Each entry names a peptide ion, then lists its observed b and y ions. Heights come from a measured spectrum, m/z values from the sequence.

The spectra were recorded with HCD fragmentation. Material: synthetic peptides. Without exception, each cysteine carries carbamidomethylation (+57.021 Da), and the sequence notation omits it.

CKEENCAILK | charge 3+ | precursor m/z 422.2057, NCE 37
(147.113,1000) = y1
(260.197,870) = y2
(289.133,210) = b2
(302.678,20) = y5^2
(331.134,70) = b5^2
(373.281,280) = y3
(411.149,30) = b6^2
(418.175,240) = b3
(444.318,280) = y4
(547.218,220) = b4
(604.349,120) = y5
(661.261,80) = b5

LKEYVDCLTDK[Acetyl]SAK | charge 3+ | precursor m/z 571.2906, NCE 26
(147.113,30) = y1
(218.150,20) = y2
(242.186,60) = b2
(295.661,20) = y5^2
(305.182,60) = y3
(346.185,120) = y6^2
(371.229,30) = b3
(374.697,40) = b6^2
(402.727,40) = y7^2
(454.713,70) = b7^2
(475.287,100) = y4
(482.742,50) = y8^2
(511.255,20) = b8^2
(534.292,30) = b4
(540.255,20) = y9^2
(561.779,40) = b9^2
(590.314,270) = y5
(633.361,70) = b5
(691.362,1000) = y6
(748.388,110) = b6
(799.890,50) = y13^2
(804.446,230) = y7
(908.418,270) = b7
(964.477,60) = y8
(1021.502,60) = b8
(1079.504,30) = y9

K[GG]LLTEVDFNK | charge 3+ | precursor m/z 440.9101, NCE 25
(147.113,110) = y1
(261.156,290) = y2
(262.129,40) = y4^2
(285.684,40) = b4^2
(311.663,100) = y5^2
(356.229,390) = b2
(408.224,330) = y3
(426.709,100) = y7^2
(469.313,450) = b3
(523.251,1000) = y4
(570.361,210) = b4
(622.320,670) = y5
(699.404,680) = b5
(751.362,320) = y6
(852.410,400) = y7

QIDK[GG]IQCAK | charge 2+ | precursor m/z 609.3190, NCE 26
(147.113,250) = y1
(218.150,220) = y2
(242.150,170) = b2
(378.181,630) = y3
(431.234,270) = y6^2
(488.748,390) = y7^2
(506.239,850) = y4
(545.290,100) = y8^2
(619.323,830) = y5
(712.399,120) = b5
(861.461,200) = y6
(976.488,1000) = y7